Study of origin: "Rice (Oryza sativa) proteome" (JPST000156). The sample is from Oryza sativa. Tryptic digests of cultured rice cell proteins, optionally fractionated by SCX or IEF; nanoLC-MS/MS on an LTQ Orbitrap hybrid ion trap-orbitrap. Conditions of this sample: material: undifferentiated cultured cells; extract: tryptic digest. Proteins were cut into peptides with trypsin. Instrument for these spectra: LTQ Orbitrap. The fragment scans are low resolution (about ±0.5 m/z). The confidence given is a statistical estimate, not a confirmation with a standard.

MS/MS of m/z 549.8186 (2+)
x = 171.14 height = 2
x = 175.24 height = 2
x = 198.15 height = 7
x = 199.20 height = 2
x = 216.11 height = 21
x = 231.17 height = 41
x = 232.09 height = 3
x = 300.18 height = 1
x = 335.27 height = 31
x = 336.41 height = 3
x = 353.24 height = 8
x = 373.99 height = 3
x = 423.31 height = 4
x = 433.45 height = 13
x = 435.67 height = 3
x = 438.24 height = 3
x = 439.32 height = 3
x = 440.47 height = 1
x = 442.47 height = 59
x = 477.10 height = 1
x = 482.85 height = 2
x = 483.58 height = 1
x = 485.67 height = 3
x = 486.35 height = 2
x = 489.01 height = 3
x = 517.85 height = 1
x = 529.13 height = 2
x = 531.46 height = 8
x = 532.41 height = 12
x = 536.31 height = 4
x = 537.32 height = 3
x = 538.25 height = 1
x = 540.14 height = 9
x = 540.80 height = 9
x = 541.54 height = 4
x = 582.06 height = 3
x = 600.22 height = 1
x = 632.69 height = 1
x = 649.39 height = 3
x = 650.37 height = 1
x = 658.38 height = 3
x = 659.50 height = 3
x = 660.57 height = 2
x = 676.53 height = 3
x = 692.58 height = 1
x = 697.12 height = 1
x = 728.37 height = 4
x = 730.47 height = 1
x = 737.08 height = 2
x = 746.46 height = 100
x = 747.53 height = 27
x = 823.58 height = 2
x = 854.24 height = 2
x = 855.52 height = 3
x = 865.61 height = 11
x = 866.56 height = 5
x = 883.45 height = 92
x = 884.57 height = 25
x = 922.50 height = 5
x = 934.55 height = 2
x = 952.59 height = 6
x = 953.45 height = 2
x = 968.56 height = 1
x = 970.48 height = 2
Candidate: SKHPLLFEK
Reliability: very high
Mods: none
Elemental formula: C52H83N13O13
Precursor error: -0.6 ppm
Cleavages seen: 7 of 8
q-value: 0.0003
Observed mass: 1097.623 Da
Peak labels: y3 at 423.31, y4 at 536.31, y5 at 649.39, y6 at 746.46, y7 at 883.45, y7^2 at 442.47, b2 at 216.11, b3 at 353.24, b6 at 676.53, b7 at 823.58, b8 at 952.59, y6-18 at 728.37, y7-18 at 865.61, y7-18^2 at 433.45, b2-18 at 198.15, b3-18 at 335.27, b6-18 at 658.38, b6-17 at 659.50, parent-18^2 at 540.80, y5 13C at 650.37, y6 13C at 747.53, y7 13C at 884.57, b8 13C at 953.45